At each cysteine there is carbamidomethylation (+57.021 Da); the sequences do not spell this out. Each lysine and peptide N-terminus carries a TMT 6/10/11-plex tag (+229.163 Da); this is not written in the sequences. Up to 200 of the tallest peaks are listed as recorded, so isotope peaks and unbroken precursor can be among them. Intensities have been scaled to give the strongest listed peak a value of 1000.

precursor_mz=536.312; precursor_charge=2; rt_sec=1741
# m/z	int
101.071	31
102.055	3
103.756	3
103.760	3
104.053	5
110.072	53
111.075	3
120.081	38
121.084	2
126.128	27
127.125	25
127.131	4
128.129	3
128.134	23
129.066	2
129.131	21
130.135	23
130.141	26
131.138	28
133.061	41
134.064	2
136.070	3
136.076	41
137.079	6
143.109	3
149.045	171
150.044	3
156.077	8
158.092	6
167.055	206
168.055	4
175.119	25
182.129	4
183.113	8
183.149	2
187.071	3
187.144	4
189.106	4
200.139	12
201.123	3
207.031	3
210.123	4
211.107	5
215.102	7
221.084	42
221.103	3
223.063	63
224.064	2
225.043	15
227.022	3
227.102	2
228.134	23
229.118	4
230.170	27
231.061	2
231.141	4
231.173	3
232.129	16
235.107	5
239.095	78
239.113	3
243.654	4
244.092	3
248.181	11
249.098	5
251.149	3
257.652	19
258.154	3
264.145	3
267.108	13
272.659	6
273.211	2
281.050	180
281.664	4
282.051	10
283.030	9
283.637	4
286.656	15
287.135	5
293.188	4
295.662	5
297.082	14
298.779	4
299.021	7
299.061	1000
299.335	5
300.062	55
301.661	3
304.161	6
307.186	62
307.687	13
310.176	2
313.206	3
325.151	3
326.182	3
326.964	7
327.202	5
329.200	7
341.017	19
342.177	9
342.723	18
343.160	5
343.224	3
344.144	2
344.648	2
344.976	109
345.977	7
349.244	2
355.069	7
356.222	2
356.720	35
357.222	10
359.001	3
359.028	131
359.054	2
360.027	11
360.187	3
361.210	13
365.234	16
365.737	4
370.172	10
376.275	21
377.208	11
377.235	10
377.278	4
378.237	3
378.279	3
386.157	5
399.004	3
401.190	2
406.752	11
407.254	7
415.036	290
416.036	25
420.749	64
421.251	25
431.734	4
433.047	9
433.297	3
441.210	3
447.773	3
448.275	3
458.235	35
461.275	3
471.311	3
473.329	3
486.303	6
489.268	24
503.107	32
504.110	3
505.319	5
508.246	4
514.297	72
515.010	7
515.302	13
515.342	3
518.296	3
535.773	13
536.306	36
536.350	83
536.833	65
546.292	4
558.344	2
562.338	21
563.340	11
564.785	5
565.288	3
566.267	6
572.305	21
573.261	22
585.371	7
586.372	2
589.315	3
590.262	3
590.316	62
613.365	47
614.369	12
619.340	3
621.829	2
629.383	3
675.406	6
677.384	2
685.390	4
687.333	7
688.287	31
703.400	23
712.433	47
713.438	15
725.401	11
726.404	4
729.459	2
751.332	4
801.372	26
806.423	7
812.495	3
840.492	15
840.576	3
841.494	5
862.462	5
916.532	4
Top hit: FHVVQVN (prob. 80%)
Peak labels: immonium Q 101.071 | immonium H 110.072 | immonium H isotope 111.075 | immonium F 120.081 | immonium F isotope 121.084 | reporter 126.128 | reporter 127.125 | reporter 127.131 | reporter 128.129 | reporter 128.134 | reporter 129.131 | reporter 130.135 | reporter 130.141 | reporter 131.138 | y1+ 133.061 | y1+ isotope 134.064 | y2-NH3+ 215.102 | whole tag 230.170 | whole tag isotope 231.173 | y2+ 232.129 | y3-H2O+ 342.177 | y3-NH3+ 343.160 | a1+ 349.244 | b4++ 356.720 | b4++ isotope 357.222 | y3+ 360.187 | b1+ 377.235 | b1+ isotope 378.237 | b5++ 420.749 | b5++ isotope 421.251 | b6-H2O++ 461.275 | a2+ 486.303 | b2+ 514.297 | b2+ isotope 515.302 | a3+ 585.371 | a3+ isotope 586.372 | b3+ 613.365 | b3+ isotope 614.369 | b4+ 712.433 | b4+ isotope 713.438 | a5+ 812.495 | b5+ 840.492 | b5+ isotope 841.494

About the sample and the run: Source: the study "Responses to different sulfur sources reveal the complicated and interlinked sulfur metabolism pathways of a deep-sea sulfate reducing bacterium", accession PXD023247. Sample: Oceanidesulfovibrio marinus. Sample details: run type: fraction series; strain: CS1; material: cells. enzyme=trypsin. Note that the data were acquired on Q Exactive Plus with HCD fragmentation.